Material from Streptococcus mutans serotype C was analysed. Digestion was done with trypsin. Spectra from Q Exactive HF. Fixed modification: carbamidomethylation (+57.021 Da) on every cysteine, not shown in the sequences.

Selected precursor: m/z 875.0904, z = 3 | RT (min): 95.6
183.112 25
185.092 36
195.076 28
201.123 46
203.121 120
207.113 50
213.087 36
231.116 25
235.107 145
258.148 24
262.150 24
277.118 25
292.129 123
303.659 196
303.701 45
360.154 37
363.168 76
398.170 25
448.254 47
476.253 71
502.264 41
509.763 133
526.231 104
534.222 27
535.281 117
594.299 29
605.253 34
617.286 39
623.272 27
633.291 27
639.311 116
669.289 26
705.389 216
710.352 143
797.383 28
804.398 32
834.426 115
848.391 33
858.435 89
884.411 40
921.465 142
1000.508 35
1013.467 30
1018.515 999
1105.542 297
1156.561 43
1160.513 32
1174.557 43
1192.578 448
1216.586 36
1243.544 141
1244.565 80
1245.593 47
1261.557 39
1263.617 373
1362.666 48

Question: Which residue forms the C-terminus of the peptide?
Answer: Arginine [R].

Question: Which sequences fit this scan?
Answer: YAYQIASSFETVASSPSEGLSSVSR (0.99)

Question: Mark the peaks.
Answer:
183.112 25 internal-TV-H2O
185.092 36 internal-SP
195.076 28 ?
201.123 46 internal-TV
203.121 120 ?
207.113 50 a_2
213.087 36 ?
231.116 25 ?
235.107 145 b_2
258.148 24 ?
262.150 24 y_2
277.118 25 internal-FE
292.129 123 internal-YQ
303.659 196 ?
303.701 45 ?
360.154 37 ?
363.168 76 internal-AYQ
398.170 25 b_3
448.254 47 y_4
476.253 71 internal-AYQI
502.264 41 ?
509.763 133 y_10++
526.231 104 b_4
534.222 27 ?
535.281 117 y_5
594.299 29 ?
605.253 34 ?
617.286 39 ?
623.272 27 ?
633.291 27 ?
639.311 116 b_5
669.289 26 ?
705.389 216 y_7
710.352 143 b_6
797.383 28 b_7
804.398 32 ?
834.426 115 y_8
848.391 33 ?
858.435 89 ?
884.411 40 b_8
921.465 142 y_9
1000.508 35 y_10-H2O
1013.467 30 b_9-H2O
1018.515 999 y_10
1105.542 297 y_11
1156.561 43 ?
1160.513 32 b_10
1174.557 43 y_12-H2O
1192.578 448 y_12
1216.586 36 ?
1243.544 141 b_11-H2O
1244.565 80 b_11-NH3
1245.593 47 y_13-H2O
1261.557 39 b_11
1263.617 373 y_13
1362.666 48 y_14

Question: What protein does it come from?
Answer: Beta-carotene 15,15'-monooxygenase (IGS65_005420, A0AAX1K0W6), residues 253 to 277.